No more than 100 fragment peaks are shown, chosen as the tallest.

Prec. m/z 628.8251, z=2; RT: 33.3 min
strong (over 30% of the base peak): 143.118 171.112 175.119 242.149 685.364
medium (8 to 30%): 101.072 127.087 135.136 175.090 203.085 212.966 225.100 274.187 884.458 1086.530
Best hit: AVAMAQGPQEVR
Conf.: 99%
Formula: C52H89N17O17S
Theoretical neutral mass: 1255.6343 Da
Precursor error: +1.1 ppm
Bonds covered: 6 of 11
Precursor neutral mass: 1255.636 Da
Stretches of unproven order: A1-V2, A5-Q6, G7-E10
Peak annotations: 175.119: y1 | 274.187: y2 | 685.364: y6 | 884.458: y8 | 1086.530: y10 | 171.112: b2 | 242.149: b3 | 143.118: a2 | 175.090: int AM-CO | 203.085: int AM | 101.072: immonium Q

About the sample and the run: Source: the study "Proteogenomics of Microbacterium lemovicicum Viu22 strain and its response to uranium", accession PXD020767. The biological source of the sample is Microbacterium sp. LEw-1055. Sample details: strain: Viu22. Enzyme used for proteolysis: trypsin. The experiment used Q Exactive HF as its mass spectrometer.